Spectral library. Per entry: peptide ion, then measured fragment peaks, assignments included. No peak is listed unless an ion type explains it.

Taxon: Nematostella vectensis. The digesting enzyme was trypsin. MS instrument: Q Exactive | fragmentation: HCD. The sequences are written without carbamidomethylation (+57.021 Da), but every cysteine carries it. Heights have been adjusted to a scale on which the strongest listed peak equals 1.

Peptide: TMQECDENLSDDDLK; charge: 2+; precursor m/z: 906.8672
- MZ=129.1020 RelativeIntensity=0.46 assignment=y1-H2O
- MZ=130.0862 RelativeIntensity=0.11 assignment=y1-NH3
- MZ=133.0426 RelativeIntensity=0.09 assignment=immonium C(cam)
- MZ=147.1128 RelativeIntensity=0.34 assignment=y1
- MZ=201.1226 RelativeIntensity=0.08 assignment=LS internal
- MZ=205.1006 RelativeIntensity=0.86 assignment=a2
- MZ=233.0957 RelativeIntensity=0.31 assignment=b2
- MZ=240.0988 RelativeIntensity=0.08 assignment=QE-H2O internal
- MZ=245.0772 RelativeIntensity=0.09 assignment=DE internal
- MZ=258.1084 RelativeIntensity=0.45 assignment=QE internal
- MZ=260.1976 RelativeIntensity=0.50 assignment=y2
- MZ=276.0658 RelativeIntensity=0.11 assignment=CD internal
- MZ=361.1531 RelativeIntensity=0.16 assignment=b3
- MZ=473.2251 RelativeIntensity=0.09 assignment=y4-NH3
- MZ=490.2496 RelativeIntensity=0.31 assignment=y4
- MZ=605.2731 RelativeIntensity=0.19 assignment=y5
- MZ=692.3051 RelativeIntensity=1.00 assignment=y6
- MZ=781.8182 RelativeIntensity=0.52 assignment=y13-H2O++
- MZ=805.3912 RelativeIntensity=0.40 assignment=y7
- MZ=919.4359 RelativeIntensity=0.21 assignment=y8
- MZ=1048.4716 RelativeIntensity=0.18 assignment=y9
- MZ=1163.5045 RelativeIntensity=0.36 assignment=y10
- MZ=1323.5305 RelativeIntensity=0.45 assignment=y11
- MZ=1452.5563 RelativeIntensity=0.38 assignment=y12
- MZ=1563.6006 RelativeIntensity=0.12 assignment=y13-NH3
How sure: 99%

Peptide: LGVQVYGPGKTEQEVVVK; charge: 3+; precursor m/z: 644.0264
- MZ=136.0752 RelativeIntensity=0.22 assignment=immonium Y
- MZ=143.1173 RelativeIntensity=0.07 assignment=a2
- MZ=147.1127 RelativeIntensity=0.49 assignment=y1
- MZ=171.1127 RelativeIntensity=0.34 assignment=b2
- MZ=200.1390 RelativeIntensity=0.24 assignment=VQ-CO internal
- MZ=228.1345 RelativeIntensity=0.51 assignment=VQ internal
- MZ=246.1810 RelativeIntensity=0.37 assignment=y2
- MZ=270.1805 RelativeIntensity=0.24 assignment=b3
- MZ=283.1740 RelativeIntensity=0.08 assignment=PGK internal
- MZ=285.1554 RelativeIntensity=0.46 assignment=GVQ internal
- MZ=340.1972 RelativeIntensity=0.07 assignment=GPGK internal
- MZ=345.2492 RelativeIntensity=0.17 assignment=y3
- MZ=381.2131 RelativeIntensity=0.08 assignment=b4-NH3
- MZ=384.2244 RelativeIntensity=0.18 assignment=GVQV internal
- MZ=398.2385 RelativeIntensity=0.27 assignment=b4
- MZ=513.2675 RelativeIntensity=0.10 assignment=PGKTE internal
- MZ=607.3430 RelativeIntensity=0.53 assignment=y11++
- MZ=635.8542 RelativeIntensity=0.80 assignment=y12++
- MZ=717.3857 RelativeIntensity=1.00 assignment=b7
- MZ=766.9186 RelativeIntensity=0.56 assignment=y14++
- MZ=821.9421 RelativeIntensity=0.17 assignment=y15-H2O++
- MZ=822.4379 RelativeIntensity=0.48 assignment=y15-NH3++
- MZ=830.9512 RelativeIntensity=0.34 assignment=y15++
- MZ=908.9919 RelativeIntensity=0.30 assignment=y17++
- MZ=909.4962 RelativeIntensity=0.38 assignment=y17++ M+1
- MZ=931.5090 RelativeIntensity=0.32 assignment=y8
- MZ=1270.6979 RelativeIntensity=0.16 assignment=y12
How sure: 99%

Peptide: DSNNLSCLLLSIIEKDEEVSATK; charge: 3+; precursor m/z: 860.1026
- MZ=203.0669 RelativeIntensity=0.10 assignment=b2
- MZ=229.0934 RelativeIntensity=0.14 assignment=NN internal
- MZ=246.1271 RelativeIntensity=0.11 assignment=CL-CO internal
- MZ=248.0704 RelativeIntensity=0.08 assignment=SC internal
- MZ=248.1606 RelativeIntensity=0.13 assignment=y2
- MZ=274.1217 RelativeIntensity=0.28 assignment=CL internal
- MZ=299.0974 RelativeIntensity=0.10 assignment=b3-H2O
- MZ=319.1970 RelativeIntensity=0.07 assignment=y3
- MZ=361.1540 RelativeIntensity=0.18 assignment=LSC internal
- MZ=387.2059 RelativeIntensity=0.07 assignment=CLL internal
- MZ=406.2297 RelativeIntensity=0.15 assignment=y4
- MZ=414.1246 RelativeIntensity=0.17 assignment=b4-NH3
- MZ=431.1519 RelativeIntensity=0.26 assignment=b4
- MZ=474.2383 RelativeIntensity=0.14 assignment=LSCL internal
- MZ=527.2088 RelativeIntensity=0.08 assignment=b5-NH3
- MZ=544.2351 RelativeIntensity=0.22 assignment=b5
- MZ=724.8774 RelativeIntensity=0.13 assignment=y13++
- MZ=725.3787 RelativeIntensity=0.15 assignment=y13++ M+1
- MZ=763.3896 RelativeIntensity=0.08 assignment=y7
- MZ=781.4193 RelativeIntensity=0.15 assignment=y14++
- MZ=837.9623 RelativeIntensity=0.16 assignment=y15++
- MZ=878.4067 RelativeIntensity=0.15 assignment=y8
- MZ=894.5008 RelativeIntensity=0.13 assignment=y16++
- MZ=974.5148 RelativeIntensity=0.30 assignment=y17++
- MZ=1006.5038 RelativeIntensity=0.16 assignment=y9
- MZ=1018.0358 RelativeIntensity=0.73 assignment=y18++
- MZ=1018.5345 RelativeIntensity=1.00 assignment=y18++ M+1
- MZ=1074.5720 RelativeIntensity=0.16 assignment=y19++
- MZ=1075.0751 RelativeIntensity=0.26 assignment=y19++ M+1
- MZ=1131.6064 RelativeIntensity=0.12 assignment=y20++
- MZ=1135.5457 RelativeIntensity=0.18 assignment=y10
- MZ=1248.6348 RelativeIntensity=0.24 assignment=y11
- MZ=1361.7157 RelativeIntensity=0.08 assignment=y12
- MZ=1448.7502 RelativeIntensity=0.22 assignment=y13
- MZ=1561.8232 RelativeIntensity=0.13 assignment=y14
How sure: 99%

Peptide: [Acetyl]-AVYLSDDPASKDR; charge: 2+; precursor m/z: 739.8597
- MZ=136.0756 RelativeIntensity=1.00 assignment=immonium Y
- MZ=175.1190 RelativeIntensity=0.19 assignment=y1
- MZ=185.1278 RelativeIntensity=0.05 assignment=a2
- MZ=201.1227 RelativeIntensity=0.03 assignment=LS internal
- MZ=213.1231 RelativeIntensity=0.59 assignment=b2
- MZ=235.1439 RelativeIntensity=0.06 assignment=VY-CO internal
- MZ=249.1600 RelativeIntensity=0.15 assignment=YL-CO internal
- MZ=263.1394 RelativeIntensity=0.07 assignment=VY internal
- MZ=277.1556 RelativeIntensity=0.07 assignment=YL internal
- MZ=290.1453 RelativeIntensity=0.02 assignment=y2
- MZ=337.1849 RelativeIntensity=0.05 assignment=y6++
- MZ=348.1907 RelativeIntensity=0.15 assignment=a3
- MZ=364.1859 RelativeIntensity=0.02 assignment=YLS internal
- MZ=376.1865 RelativeIntensity=0.60 assignment=b3
- MZ=394.6970 RelativeIntensity=0.02 assignment=y7++
- MZ=418.2401 RelativeIntensity=0.02 assignment=y3
- MZ=431.1751 RelativeIntensity=0.02 assignment=LSDD internal
- MZ=489.2697 RelativeIntensity=0.11 assignment=b4
- MZ=495.7255 RelativeIntensity=0.11 assignment=y9++
- MZ=505.2735 RelativeIntensity=0.05 assignment=y4
- MZ=552.2720 RelativeIntensity=0.09 assignment=y10++
- MZ=576.3077 RelativeIntensity=0.04 assignment=b5
- MZ=624.7942 RelativeIntensity=0.02 assignment=y11-H2O++
- MZ=633.8008 RelativeIntensity=0.18 assignment=y11++
- MZ=673.3621 RelativeIntensity=0.84 assignment=y6
- MZ=683.3367 RelativeIntensity=0.04 assignment=y12++
- MZ=683.8392 RelativeIntensity=0.04 assignment=y12++ M+1
- MZ=788.3885 RelativeIntensity=0.21 assignment=y7
- MZ=903.4147 RelativeIntensity=0.16 assignment=b8
- MZ=972.4399 RelativeIntensity=0.05 assignment=y9-H2O
- MZ=990.4463 RelativeIntensity=0.66 assignment=y9
- MZ=1103.5286 RelativeIntensity=0.32 assignment=y10
- MZ=1266.5916 RelativeIntensity=0.11 assignment=y11
How sure: 99%

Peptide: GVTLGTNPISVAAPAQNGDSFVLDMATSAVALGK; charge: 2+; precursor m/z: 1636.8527
- MZ=317.2186 RelativeIntensity=0.05 assignment=y3
- MZ=325.1871 RelativeIntensity=0.05 assignment=NPI internal
- MZ=388.2556 RelativeIntensity=0.35 assignment=y4
- MZ=468.2826 RelativeIntensity=0.09 assignment=PISVA internal
- MZ=487.3243 RelativeIntensity=0.17 assignment=y5
- MZ=539.3221 RelativeIntensity=0.07 assignment=PISVAA internal
- MZ=558.3624 RelativeIntensity=0.05 assignment=y6
- MZ=625.3280 RelativeIntensity=0.17 assignment=b7-H2O
- MZ=643.3398 RelativeIntensity=0.14 assignment=b7
- MZ=645.3947 RelativeIntensity=0.13 assignment=y7
- MZ=740.3948 RelativeIntensity=0.05 assignment=b8
- MZ=746.4380 RelativeIntensity=0.14 assignment=y8
- MZ=817.4690 RelativeIntensity=0.13 assignment=y9
- MZ=835.4639 RelativeIntensity=0.11 assignment=b9-H2O
- MZ=836.4529 RelativeIntensity=0.13 assignment=b9-NH3
- MZ=853.4745 RelativeIntensity=0.15 assignment=b9
- MZ=948.5174 RelativeIntensity=0.26 assignment=y10
- MZ=1021.5619 RelativeIntensity=0.16 assignment=b11-H2O
- MZ=1039.5757 RelativeIntensity=0.12 assignment=b11
- MZ=1063.5424 RelativeIntensity=0.16 assignment=y11
- MZ=1092.5991 RelativeIntensity=0.14 assignment=b12-H2O
- MZ=1163.6406 RelativeIntensity=0.19 assignment=b13-H2O
- MZ=1176.6276 RelativeIntensity=0.20 assignment=y12
- MZ=1181.6464 RelativeIntensity=0.12 assignment=b13
- MZ=1275.6846 RelativeIntensity=0.10 assignment=y13
- MZ=1315.6862 RelativeIntensity=0.06 assignment=y27++
- MZ=1316.1768 RelativeIntensity=0.13 assignment=y27++ M+1
- MZ=1509.7756 RelativeIntensity=0.16 assignment=y15
- MZ=1681.8506 RelativeIntensity=0.11 assignment=y17
- MZ=1795.8774 RelativeIntensity=0.12 assignment=y18
- MZ=2075.0349 RelativeIntensity=0.09 assignment=y21-NH3
- MZ=2092.0437 RelativeIntensity=1.00 assignment=y21
- MZ=2163.0776 RelativeIntensity=0.31 assignment=y22
- MZ=2234.1052 RelativeIntensity=0.35 assignment=y23
- MZ=2333.1819 RelativeIntensity=0.05 assignment=y24
- MZ=2334.1855 RelativeIntensity=0.11 assignment=y24 M+1
- MZ=2420.2026 RelativeIntensity=0.14 assignment=y25
How sure: 99%